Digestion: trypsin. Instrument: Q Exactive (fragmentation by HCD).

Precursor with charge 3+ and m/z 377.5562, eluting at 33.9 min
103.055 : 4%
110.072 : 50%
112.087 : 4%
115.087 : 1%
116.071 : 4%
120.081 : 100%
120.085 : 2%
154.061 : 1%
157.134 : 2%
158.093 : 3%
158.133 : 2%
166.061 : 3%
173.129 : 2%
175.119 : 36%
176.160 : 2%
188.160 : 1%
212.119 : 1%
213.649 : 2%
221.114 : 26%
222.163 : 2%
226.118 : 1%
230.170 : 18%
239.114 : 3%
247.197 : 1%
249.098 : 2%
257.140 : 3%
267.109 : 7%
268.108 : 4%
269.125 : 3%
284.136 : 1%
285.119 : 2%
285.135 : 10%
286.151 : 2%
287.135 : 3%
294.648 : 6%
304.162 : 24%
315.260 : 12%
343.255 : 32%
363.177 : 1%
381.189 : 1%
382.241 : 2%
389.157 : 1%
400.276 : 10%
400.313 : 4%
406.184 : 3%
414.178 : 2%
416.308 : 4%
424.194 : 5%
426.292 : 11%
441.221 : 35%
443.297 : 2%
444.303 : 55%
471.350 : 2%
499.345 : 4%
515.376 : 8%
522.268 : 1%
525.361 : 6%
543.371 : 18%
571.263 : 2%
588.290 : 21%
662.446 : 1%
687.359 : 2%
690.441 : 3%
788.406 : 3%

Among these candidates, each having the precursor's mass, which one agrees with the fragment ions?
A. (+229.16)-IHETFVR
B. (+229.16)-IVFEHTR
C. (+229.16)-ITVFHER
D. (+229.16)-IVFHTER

C. Matched b and y ion counts: 3 for A, 3 for B, 12 for C and 4 for D.

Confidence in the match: firm
Fragment assignments: 120.081 imm. F, 444.303 b2, 110.072 imm. H, 175.119 y1, 441.221 y3, 343.255 b1, 221.114 y3 2+, 304.162 y2, 588.290 y4, 543.371 b3, 230.170 intact tag, 315.260 a1, 426.292 b2-H2O, 285.135 int(FH), 515.376 a3, 267.109 int(HE), 525.361 b3-H2O, 294.648 y4 2+, 424.194 y3-NH3, 416.308 a2, 112.087 imm. R-NH3, 287.135 y2-NH3, 158.093 y1-NH3, 690.441 b4, 257.140 int(FH-CO), 239.114 int(HE-CO), 788.406 y6, 286.151 y2-H2O, 571.263 y4-NH3, 414.178 int(FHE), 249.098 int(HE-H2O), 687.359 y5, 662.446 a4